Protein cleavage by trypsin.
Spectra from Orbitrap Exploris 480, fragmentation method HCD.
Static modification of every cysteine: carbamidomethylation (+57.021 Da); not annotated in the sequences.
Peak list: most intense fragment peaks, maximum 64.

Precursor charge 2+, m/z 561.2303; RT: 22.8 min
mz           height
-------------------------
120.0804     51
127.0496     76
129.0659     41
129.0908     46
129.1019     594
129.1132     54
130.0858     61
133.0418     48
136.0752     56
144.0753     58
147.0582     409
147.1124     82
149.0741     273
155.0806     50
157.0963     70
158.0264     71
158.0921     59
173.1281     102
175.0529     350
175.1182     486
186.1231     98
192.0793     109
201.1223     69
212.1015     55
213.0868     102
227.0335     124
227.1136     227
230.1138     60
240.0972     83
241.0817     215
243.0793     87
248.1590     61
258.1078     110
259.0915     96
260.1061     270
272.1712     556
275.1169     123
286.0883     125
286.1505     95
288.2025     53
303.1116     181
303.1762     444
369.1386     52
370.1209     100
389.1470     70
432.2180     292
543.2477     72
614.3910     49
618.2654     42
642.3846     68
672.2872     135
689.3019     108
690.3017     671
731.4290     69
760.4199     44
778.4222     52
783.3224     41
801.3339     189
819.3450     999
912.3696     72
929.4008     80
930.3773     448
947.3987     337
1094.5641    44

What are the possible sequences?
[+43.0058]-MQEEEEQR
Confidence: probable, 85%
Lower-ranked matches: none of these - unlikely, 15%

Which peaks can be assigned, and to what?
175.1182: y1
303.1762: y2
432.2180: y3
690.3017: y5
819.3450: y6
947.3987: y7
175.0529: b1
303.1116: b2
158.0921: y1-NH3
286.1505: y2-NH3
543.2477: y4-H2O
672.2872: y5-H2O
801.3339: y6-H2O
930.3773: y7-NH3
147.0582: a1
275.1169: a2
230.1138: internal QE-CO
240.0972: internal QE-H2O
241.0817: internal EE-H2O
258.1078: internal QE
259.0915: internal EE
129.1132: immonium R

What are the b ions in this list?
b1 and b2.

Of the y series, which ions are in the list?
y1, y2, y3, y5, y6 and y7.